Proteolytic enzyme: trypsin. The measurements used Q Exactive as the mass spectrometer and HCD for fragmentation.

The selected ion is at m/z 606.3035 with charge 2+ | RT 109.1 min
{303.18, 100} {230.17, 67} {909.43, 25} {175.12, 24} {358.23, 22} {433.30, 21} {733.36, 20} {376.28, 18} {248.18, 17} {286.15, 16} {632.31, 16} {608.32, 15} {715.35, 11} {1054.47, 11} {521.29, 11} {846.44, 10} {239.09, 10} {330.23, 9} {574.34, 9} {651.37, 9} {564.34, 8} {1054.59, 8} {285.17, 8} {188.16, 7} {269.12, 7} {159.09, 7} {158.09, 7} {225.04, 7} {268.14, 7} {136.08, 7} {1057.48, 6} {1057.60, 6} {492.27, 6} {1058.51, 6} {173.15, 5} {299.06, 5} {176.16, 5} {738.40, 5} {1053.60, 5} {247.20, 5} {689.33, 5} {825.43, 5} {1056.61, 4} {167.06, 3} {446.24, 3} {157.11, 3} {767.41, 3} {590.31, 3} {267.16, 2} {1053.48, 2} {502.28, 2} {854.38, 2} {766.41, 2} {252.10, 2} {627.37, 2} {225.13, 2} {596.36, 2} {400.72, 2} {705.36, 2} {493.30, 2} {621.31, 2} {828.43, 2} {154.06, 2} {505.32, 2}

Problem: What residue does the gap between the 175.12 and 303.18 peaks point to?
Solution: Difference 128.06, in line with glutamine (Q) (residue mass 128.06).

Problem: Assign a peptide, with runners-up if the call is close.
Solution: [TMT6plex]-QYSWDQR - 90%

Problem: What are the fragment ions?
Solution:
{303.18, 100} [y2] {230.17, 67} [whole tag] {909.43, 25} [b5] {175.12, 24} [y1] {358.23, 22} [b1] {433.30, 21} [?] {733.36, 20} [?] {376.28, 18} [?] {248.18, 17} [?] {286.15, 16} [y2-NH3] {632.31, 16} [?] {608.32, 15} [b3] {715.35, 11} [?] {1054.47, 11} [?] {521.29, 11} [b2] {846.44, 10} [?] {239.09, 10} [?] {330.23, 9} [a1] {574.34, 9} [?] {651.37, 9} [?] {564.34, 8} [?] {1054.59, 8} [?] {285.17, 8} [y2-H2O] {188.16, 7} [?] {269.12, 7} [?] {159.09, 7} [W immonium] {158.09, 7} [y1-NH3] {225.04, 7} [?] {268.14, 7} [?] {136.08, 7} [Y immonium] {1057.48, 6} [?] {1057.60, 6} [?] {492.27, 6} [?] {1058.51, 6} [?] {173.15, 5} [?] {299.06, 5} [?] {176.16, 5} [?] {738.40, 5} [?] {1053.60, 5} [?] {247.20, 5} [?] {689.33, 5} [?] {825.43, 5} [?] {1056.61, 4} [?] {167.06, 3} [?] {446.24, 3} [?] {157.11, 3} [y1-H2O] {767.41, 3} [?] {590.31, 3} [b3-H2O] {267.16, 2} [?] {1053.48, 2} [?] {502.28, 2} [?] {854.38, 2} [y6] {766.41, 2} [?] {252.10, 2} [?] {627.37, 2} [?] {225.13, 2} [?] {596.36, 2} [?] {400.72, 2} [?] {705.36, 2} [?] {493.30, 2} [a2] {621.31, 2} [?] {828.43, 2} [?] {154.06, 2} [?] {505.32, 2} [?]

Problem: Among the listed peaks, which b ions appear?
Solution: b1, b2, b3 and b5.

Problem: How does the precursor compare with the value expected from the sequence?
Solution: Computed m/z 606.3040, giving -0.8 ppm error.

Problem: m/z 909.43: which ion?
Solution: m/z 909.43 corresponds to b5, i.e. the first 5 residues (QYSWD), charge 1+.